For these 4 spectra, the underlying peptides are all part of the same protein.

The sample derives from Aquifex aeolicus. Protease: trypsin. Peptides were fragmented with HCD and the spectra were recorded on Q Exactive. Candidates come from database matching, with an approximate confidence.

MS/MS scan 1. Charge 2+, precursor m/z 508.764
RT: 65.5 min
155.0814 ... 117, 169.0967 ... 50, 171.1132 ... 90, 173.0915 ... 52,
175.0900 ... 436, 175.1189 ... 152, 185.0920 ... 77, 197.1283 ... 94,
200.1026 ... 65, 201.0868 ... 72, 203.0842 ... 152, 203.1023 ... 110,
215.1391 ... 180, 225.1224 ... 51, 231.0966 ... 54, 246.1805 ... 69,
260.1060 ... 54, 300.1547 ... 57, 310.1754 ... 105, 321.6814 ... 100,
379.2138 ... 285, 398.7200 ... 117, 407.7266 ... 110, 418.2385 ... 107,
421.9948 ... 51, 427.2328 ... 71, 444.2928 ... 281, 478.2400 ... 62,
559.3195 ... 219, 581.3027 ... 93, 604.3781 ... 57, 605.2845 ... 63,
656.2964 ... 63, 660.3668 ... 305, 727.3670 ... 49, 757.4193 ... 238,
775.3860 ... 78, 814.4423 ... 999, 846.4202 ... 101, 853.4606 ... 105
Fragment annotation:
- y1 +R, 175.1189
- y4 +GLV, 444.2928
- y5 +D, 559.3195
- y6 +T, 660.3668
- y7 +P, 757.4193
- y7^2, 379.2138
- y8 +G, 814.4423
- y8^2, 407.7266
- b2 +AM, 203.0842
- b3 +G, 260.1060
- y6-H2O^2, 321.6814
- y8-H2O^2, 398.7200
- a2, 175.0900
- int(GP), 155.0814
- int(GL), 171.1132
Potential peptides:
1) AMGPTDGLVR 99%

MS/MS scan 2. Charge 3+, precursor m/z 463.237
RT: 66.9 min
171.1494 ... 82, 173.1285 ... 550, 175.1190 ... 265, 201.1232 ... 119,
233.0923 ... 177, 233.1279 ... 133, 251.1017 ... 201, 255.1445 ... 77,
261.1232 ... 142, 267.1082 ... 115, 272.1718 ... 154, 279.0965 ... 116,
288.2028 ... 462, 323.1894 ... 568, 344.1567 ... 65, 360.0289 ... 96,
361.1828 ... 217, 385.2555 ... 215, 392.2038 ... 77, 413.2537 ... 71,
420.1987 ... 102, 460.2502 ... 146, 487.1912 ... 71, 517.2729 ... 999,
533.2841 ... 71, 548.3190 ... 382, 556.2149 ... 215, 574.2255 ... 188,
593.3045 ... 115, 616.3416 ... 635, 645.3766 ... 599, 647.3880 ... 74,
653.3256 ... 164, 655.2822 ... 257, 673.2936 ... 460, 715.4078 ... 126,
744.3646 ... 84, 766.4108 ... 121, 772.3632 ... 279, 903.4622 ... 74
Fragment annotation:
- y1 +R, 175.1190
- y3 +GE, 361.1828
- y4 +V, 460.2502
- y5 +G, 517.2729
- y6 +V, 616.3416
- y7 +V, 715.4078
- b2 +HE, 267.1082
- b4 +GY, 487.1912
- b5 +S, 574.2255
- b6 +V, 673.2936
- b7 +V, 772.3632
- y3-NH3, 344.1567
- b5-H2O, 556.2149
- b6-H2O, 655.2822
- a7, 744.3646
- int(YS-H2O), 233.0923
- int(YS), 251.1017
Potential peptides:
1) HEGYSVVVGVGER 99%

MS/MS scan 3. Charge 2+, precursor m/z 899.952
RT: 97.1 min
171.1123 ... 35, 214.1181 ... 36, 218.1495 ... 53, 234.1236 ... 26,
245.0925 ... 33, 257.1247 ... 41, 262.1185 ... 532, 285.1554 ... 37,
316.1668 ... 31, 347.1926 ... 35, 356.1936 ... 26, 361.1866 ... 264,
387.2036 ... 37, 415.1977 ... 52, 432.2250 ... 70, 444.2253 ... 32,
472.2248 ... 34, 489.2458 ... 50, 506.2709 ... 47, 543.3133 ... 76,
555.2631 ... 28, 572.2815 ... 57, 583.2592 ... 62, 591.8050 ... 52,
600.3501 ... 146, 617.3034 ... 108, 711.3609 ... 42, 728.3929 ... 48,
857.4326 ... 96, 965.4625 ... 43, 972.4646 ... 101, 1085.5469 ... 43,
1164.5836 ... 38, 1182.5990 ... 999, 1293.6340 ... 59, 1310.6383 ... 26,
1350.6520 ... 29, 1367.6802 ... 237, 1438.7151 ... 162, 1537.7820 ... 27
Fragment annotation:
- y2 +AK, 218.1495
- y3 +E, 347.1926
- y5 +PV, 543.3133
- y7 +QG, 728.3929
- y8 +E, 857.4326
- y9 +D, 972.4646
- y10 +I, 1085.5469
- y11 +P, 1182.5990
- y11^2, 591.8050
- y13 +GQ, 1367.6802
- y14 +A, 1438.7151
- y15 +V, 1537.7820
- b2 +FN, 262.1185
- b3 +V, 361.1866
- b4 +A, 432.2250
- b5 +G, 489.2458
- b6 +Q, 617.3034
- y7-NH3, 711.3609
- y11-H2O, 1164.5836
- y12-NH3, 1293.6340
- y13-NH3, 1350.6520
- b2-NH3, 245.0925
- b4-NH3, 415.1977
- a2, 234.1236
- int(VA), 171.1123
- int(NV), 214.1181
- int(AGQ), 257.1247
- int(NVA), 285.1554
- int(VAGQ), 356.1936
Potential peptides:
1) FNVAGQPIDEQGPVEAK 99%

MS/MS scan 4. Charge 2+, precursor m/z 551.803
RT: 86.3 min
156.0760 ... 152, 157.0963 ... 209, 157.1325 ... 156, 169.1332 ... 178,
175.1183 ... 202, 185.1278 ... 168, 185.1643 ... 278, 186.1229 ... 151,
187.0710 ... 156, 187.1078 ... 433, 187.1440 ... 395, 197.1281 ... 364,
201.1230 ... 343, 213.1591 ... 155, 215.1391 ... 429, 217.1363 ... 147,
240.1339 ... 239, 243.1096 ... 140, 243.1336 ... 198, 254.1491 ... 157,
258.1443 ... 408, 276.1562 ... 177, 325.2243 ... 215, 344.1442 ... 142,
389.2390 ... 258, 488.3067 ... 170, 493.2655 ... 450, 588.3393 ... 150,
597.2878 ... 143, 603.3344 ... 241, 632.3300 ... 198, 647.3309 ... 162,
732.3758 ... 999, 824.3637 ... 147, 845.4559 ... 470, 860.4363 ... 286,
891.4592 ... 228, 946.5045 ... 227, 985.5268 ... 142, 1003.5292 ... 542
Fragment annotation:
- y2 +EK, 276.1562
- y3 +I, 389.2390
- y4 +V, 488.3067
- y5 +D, 603.3344
- y6 +E, 732.3758
- y7 +I, 845.4559
- y8 +T, 946.5045
- y9 +G, 1003.5292
- b2 +VG, 157.0963
- b3 +T, 258.1443
- y9-H2O, 985.5268
- y9-H2O^2, 493.2655
- b3-H2O, 240.1339
- b6-H2O, 597.2878
- int(VI-CO), 185.1643
- int(TI-CO), 187.1440
- int(TI-H2O), 197.1281
- int(VI), 213.1591
- int(TI), 215.1391
- int(IE), 243.1336
- int(EDV), 344.1442
Potential peptides:
1) VGTIEDVIEK 99%

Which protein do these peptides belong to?
ATP synthase subunit beta (atpD, O67828).

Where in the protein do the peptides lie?
AMGPTDGLVR (69-78), FNVAGQPIDEQGPVEAK (102-118), HEGYSVVVGVGER (184-196), VGTIEDVIEK (461-470).

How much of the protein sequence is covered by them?
The protein has 478 residues and they cover 50 of them (10%).